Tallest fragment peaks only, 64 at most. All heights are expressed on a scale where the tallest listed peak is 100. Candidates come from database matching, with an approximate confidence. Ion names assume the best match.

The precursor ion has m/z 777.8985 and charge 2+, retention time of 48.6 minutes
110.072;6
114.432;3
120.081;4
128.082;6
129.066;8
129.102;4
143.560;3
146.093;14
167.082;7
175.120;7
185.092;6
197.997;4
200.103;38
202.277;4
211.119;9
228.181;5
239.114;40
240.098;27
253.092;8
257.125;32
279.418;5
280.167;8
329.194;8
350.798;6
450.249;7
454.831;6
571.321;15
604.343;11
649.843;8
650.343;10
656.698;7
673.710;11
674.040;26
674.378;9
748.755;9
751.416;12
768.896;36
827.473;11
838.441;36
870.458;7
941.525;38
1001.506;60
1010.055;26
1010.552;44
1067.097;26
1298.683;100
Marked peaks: 120.081 imm. F, 167.082 int(PS-H2O), 175.120 y1, 185.092 int(PS), 239.114 b2-H2O, 240.098 b2-NH3, 257.125 b2, 604.343 y5, 649.843 y11++, 650.343 y11++ M+1, 751.416 y6, 768.896 precursor-H2O++, 838.441 y7, 1001.506 y8, 1298.683 y11
Peptide call: QQPSIYSFSQITR
Assignment confidence: very strong
PTMs: none
Error: -0.9 ppm
Matched intensity: 51%
Protein: Dual specificity protein phosphatase 21 (DUSP21, Q9H596)
Residues: 15-27
Order not shown by the fragments: P3-I5, S9-T12

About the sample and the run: Derived from Homo sapiens. Fragmentation was done with HCD.